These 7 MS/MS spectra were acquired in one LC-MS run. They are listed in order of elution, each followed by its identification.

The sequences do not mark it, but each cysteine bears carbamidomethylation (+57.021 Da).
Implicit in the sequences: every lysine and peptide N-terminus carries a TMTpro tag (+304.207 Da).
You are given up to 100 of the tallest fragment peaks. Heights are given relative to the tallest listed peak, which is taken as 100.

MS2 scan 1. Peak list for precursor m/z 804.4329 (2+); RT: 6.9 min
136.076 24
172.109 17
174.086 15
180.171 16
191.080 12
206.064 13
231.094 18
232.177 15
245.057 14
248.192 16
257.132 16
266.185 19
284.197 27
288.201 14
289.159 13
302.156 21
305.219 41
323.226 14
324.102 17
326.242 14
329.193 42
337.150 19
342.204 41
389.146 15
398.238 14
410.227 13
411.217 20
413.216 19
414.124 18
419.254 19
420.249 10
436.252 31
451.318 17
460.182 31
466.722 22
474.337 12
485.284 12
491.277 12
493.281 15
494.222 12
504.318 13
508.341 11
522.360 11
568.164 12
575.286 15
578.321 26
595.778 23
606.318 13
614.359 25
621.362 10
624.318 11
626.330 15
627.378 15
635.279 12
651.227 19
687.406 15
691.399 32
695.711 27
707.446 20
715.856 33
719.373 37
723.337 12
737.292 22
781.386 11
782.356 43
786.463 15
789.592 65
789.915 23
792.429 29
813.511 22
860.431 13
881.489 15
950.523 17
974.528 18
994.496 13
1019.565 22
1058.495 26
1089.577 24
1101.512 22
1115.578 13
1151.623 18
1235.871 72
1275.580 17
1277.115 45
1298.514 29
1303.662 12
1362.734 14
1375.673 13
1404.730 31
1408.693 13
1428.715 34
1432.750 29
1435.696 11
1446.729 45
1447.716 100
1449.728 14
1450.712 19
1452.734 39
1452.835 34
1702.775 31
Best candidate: MGCEIVIATPGR (0.90)
Chemical formula: C62[13C]7H119N17[15N]2O20S2
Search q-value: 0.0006
Residues whose order the peaks leave open: C3-E4, I5-V6, I7-T9, P10-R12
Peak identities: 329.193 y3, 614.359 y6, 1115.578 y10, 436.252 b1, 493.281 b2, 782.356 b4, 994.496 b6, 413.216 y4-NH3, 1089.577 b7-H2O

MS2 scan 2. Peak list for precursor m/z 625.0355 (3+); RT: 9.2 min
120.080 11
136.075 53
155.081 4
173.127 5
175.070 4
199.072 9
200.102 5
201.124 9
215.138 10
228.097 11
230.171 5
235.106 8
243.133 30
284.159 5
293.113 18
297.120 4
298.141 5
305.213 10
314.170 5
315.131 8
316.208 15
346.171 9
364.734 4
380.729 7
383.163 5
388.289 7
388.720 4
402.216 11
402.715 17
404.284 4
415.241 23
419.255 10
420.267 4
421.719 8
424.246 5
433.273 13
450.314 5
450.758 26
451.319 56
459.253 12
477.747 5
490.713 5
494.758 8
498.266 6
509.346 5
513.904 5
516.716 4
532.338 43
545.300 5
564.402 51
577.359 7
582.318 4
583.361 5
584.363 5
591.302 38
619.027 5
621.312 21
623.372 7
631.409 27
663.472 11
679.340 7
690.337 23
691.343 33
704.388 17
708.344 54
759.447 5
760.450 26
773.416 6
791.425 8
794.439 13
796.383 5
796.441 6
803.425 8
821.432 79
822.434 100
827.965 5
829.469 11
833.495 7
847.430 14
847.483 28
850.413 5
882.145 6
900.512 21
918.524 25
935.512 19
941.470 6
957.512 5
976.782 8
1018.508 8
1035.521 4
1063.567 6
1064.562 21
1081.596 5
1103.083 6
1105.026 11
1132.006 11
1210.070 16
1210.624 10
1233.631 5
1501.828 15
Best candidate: QVVESAYEVIK (0.99)
Chemical formula: C73[13C]14H143N15[15N]4O25
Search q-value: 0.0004
Residues whose order the peaks leave open: none
Peak identities: 451.319 y1, 564.402 y2, 663.472 y3, 433.273 b1, 532.338 b2, 631.409 b3, 760.450 b4, 847.483 b5, 918.524 b6, 1081.596 b7, 1210.624 b8, 829.469 b5-H2O, 900.512 b6-H2O, 1063.567 b7-H2O, 1064.562 b7-NH3, 619.027 prec-H2O 3+, 136.075 immonium Y, 305.213 cleaved tag

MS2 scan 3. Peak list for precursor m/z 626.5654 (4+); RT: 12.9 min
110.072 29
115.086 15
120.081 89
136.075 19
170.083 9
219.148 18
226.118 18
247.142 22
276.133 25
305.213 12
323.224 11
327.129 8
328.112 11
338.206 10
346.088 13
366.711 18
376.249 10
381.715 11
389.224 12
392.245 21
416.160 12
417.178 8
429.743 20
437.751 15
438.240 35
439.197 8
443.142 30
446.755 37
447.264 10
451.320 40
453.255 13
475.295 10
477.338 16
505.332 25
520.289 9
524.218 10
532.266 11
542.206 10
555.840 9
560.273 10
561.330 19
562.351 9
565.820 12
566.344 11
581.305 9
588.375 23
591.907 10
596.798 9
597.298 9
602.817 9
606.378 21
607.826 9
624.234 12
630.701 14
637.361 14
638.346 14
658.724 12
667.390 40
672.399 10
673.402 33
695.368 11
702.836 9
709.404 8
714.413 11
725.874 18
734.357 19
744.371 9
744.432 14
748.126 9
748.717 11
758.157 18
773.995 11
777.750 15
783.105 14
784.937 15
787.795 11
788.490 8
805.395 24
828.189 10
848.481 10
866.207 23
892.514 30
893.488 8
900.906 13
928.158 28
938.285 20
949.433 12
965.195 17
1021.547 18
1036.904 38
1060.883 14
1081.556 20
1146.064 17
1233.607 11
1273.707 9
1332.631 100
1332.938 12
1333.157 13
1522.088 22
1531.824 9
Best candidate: SLTPDDDVFQYLAHTYASR (0.90)
Chemical formula: C106[13C]7H168N26[15N]2O36
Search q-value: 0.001
Residues whose order the peaks leave open: D5-L12, T15-R19
Peak identities: 597.298 y5, 734.357 y6, 805.395 y7, 900.906 y15 2+, 949.433 y16 2+, 392.245 b1, 505.332 b2, 606.378 b3, 532.266 y9-H2O 2+, 596.798 y10-NH3 2+, 477.338 a2, 328.112 int(PDD), 346.088 int(DDD), 439.197 int(FQY), 443.142 int(PDDD), 542.206 int(PDDDV), 110.072 immonium H, 120.081 immonium F, 136.075 immonium Y, 305.213 cleaved tag

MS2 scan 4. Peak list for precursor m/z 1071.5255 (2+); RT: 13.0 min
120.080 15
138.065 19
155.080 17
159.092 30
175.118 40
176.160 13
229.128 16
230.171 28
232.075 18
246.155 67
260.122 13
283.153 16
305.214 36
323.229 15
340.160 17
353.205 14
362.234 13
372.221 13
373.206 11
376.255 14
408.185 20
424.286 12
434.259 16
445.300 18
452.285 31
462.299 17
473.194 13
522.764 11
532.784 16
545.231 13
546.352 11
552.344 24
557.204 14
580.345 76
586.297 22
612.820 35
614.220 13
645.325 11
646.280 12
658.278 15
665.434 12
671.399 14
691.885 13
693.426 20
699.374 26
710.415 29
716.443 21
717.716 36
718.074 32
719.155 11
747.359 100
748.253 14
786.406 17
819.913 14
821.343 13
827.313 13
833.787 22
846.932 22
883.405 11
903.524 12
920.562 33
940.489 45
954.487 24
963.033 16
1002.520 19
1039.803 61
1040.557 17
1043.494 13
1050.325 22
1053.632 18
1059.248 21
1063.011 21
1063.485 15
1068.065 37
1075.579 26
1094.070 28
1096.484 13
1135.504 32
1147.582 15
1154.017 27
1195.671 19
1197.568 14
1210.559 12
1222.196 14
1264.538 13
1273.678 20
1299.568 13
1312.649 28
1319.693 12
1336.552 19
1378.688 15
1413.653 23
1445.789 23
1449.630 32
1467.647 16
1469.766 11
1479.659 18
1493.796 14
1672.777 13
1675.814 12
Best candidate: FQILNSSEGDWWEAR (0.90)
Chemical formula: C91[13C]7H141N23[15N]2O29
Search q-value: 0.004
Residues whose order the peaks leave open: S6-D10, W11-E13
Peak identities: 175.118 y1, 246.155 y2, 747.359 y5, 1336.552 y11, 1449.630 y12, 452.285 b1, 580.345 b2, 693.426 b3, 920.562 b5, 229.128 y2-NH3, 1672.777 y14-H2O, 903.524 b5-NH3, 1378.688 b10-NH3, 424.286 a1, 552.344 a2, 665.434 a3, 1063.011 prec-NH3 2+, 120.080 immonium F, 159.092 immonium W, 305.214 cleaved tag

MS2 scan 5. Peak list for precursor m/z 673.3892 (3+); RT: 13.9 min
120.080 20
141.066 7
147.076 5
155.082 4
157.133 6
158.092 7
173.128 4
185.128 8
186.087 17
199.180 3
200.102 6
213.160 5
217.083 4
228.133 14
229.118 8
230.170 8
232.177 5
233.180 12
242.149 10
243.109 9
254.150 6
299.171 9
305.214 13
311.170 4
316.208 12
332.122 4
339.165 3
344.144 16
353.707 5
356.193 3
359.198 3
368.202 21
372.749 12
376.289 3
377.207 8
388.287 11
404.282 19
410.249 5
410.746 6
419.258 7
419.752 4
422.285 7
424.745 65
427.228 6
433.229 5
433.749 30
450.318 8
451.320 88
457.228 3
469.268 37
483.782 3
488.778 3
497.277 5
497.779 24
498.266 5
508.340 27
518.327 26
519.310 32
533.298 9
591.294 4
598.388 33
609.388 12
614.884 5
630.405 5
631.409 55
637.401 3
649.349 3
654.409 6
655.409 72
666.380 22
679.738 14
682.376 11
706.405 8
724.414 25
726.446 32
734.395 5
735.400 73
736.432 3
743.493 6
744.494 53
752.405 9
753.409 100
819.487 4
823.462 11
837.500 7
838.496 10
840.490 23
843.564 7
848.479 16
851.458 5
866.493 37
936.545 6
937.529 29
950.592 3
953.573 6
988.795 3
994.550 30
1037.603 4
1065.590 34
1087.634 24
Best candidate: VDFSLAGALNAGFK (0.99)
Chemical formula: C81[13C]14H150N18[15N]4O25
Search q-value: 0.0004
Residues whose order the peaks leave open: none
Peak identities: 451.320 y1, 598.388 y2, 655.409 y3, 726.446 y4, 840.490 y5, 953.573 y6, 404.282 b1, 519.310 b2, 666.380 b3, 753.409 b4, 866.493 b5, 937.529 b6, 994.550 b7, 1065.590 b8, 637.401 y3-H2O, 823.462 y5-NH3, 936.545 y6-NH3, 735.400 b4-H2O, 848.479 b5-H2O, 376.289 a1, 838.496 a5, 157.133 int(LA-CO), 158.092 int(NA-CO), 185.128 int(LA), 186.087 int(NA), 200.102 int(AGA), 228.133 int(LN), 242.149 int(LAG), 243.109 int(NAG), 299.171 int(ALN), 356.193 int(GALN), 120.080 immonium F, 305.214 cleaved tag

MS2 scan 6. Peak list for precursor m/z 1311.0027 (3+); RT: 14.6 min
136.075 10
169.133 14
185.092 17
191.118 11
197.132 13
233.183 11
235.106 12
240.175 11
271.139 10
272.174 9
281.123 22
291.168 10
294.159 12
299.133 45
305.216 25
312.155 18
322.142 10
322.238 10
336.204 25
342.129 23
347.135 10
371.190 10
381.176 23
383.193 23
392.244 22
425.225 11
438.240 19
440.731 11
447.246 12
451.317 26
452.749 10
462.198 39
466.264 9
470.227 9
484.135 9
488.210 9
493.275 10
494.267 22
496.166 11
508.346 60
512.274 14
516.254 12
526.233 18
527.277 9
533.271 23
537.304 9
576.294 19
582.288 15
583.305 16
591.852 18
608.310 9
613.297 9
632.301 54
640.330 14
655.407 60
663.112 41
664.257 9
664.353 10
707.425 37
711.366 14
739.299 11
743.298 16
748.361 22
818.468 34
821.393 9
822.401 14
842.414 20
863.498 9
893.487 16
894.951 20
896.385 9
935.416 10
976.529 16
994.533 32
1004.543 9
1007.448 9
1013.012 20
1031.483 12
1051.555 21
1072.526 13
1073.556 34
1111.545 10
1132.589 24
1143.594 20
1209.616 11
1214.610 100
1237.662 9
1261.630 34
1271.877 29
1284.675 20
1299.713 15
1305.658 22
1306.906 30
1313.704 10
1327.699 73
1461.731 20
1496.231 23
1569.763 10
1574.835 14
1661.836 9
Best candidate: SLTTGETGYIPSNYVAPVDSIQAEEWYFGK (0.99)
Chemical formula: C168[13C]14H270N36[15N]4O56
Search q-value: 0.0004
Residues whose order the peaks leave open: L2-T4, G5-E6, P11-D19, S20-I21, Q22-E25, F28-G29
Peak identities: 451.317 y1, 655.407 y3, 818.468 y4, 1004.543 y5, 1461.731 y9, 1661.836 y11, 392.244 b1, 707.425 b4, 893.487 b6, 994.533 b7, 1051.555 b8, 1214.610 b9, 1327.699 b10, 494.267 y5-NH3 2+, 976.529 b7-H2O, 1299.713 a10, 281.123 int(PSN-H2O), 299.133 int(PSN), 312.155 int(PVD), 383.193 int(APVD), 462.198 int(PSNY), 632.301 int(PSNYVA), 640.330 int(PVDSIQ), 136.075 immonium Y

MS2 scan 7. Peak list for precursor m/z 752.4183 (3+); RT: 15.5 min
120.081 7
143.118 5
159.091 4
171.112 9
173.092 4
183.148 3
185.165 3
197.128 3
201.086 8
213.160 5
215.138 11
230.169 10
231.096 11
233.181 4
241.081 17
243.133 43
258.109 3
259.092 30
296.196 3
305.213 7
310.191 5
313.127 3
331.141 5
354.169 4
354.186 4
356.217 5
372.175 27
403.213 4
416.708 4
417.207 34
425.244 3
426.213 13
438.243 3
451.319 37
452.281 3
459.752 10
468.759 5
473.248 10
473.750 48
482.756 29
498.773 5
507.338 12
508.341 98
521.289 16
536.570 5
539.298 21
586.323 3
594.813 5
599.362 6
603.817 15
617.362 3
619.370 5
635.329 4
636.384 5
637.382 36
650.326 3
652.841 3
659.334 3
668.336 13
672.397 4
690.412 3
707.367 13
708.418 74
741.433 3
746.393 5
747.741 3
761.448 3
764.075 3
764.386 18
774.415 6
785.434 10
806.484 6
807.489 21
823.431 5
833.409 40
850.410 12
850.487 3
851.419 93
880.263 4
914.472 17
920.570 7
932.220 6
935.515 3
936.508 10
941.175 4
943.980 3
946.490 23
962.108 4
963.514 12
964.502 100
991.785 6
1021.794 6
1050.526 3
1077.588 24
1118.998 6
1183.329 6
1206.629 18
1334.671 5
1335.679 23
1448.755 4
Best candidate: SEWGSLLEELVAEGK (0.99)
Chemical formula: C89[13C]14H165N19[15N]4O32
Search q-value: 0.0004
Residues whose order the peaks leave open: S1-E2
Peak identities: 451.319 y1, 508.341 y2, 637.382 y3, 708.418 y4, 807.489 y5, 920.570 y6, 521.289 b2, 707.367 b3, 764.386 b4, 851.419 b5, 964.502 b6, 1077.588 b7, 1206.629 b8, 1335.679 b9, 1448.755 b10, 619.370 y3-H2O, 310.191 y3-H2O 2+, 690.412 y4-H2O, 452.281 y6-NH3 2+, 833.409 b5-H2O, 946.490 b6-H2O, 936.508 a6, 143.118 int(VA-CO), 171.112 int(VA), 173.092 int(AE-CO), 185.165 int(LV-CO), 201.086 int(AE), 213.160 int(LV), 215.138 int(LE-CO), 231.096 int(EE-CO), 241.081 int(EE-H2O), 243.133 int(LE), 258.109 int(AEG), 259.092 int(EE), 313.127 int(WGS-H2O), 331.141 int(WGS), 356.217 int(LLE), 372.175 int(LEE), 159.091 immonium W, 305.213 cleaved tag

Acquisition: Organism: Homo sapiens. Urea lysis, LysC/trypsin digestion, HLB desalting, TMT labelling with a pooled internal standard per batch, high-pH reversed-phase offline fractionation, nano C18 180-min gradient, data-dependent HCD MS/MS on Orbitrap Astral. Sample details: run type: fraction series; material: spinal cord tissue; extract: high-pH reversed-phase peptide fraction; fraction: 86. Protein cleavage by trypsin. Instrument: Orbitrap Astral (fragmentation by HCD).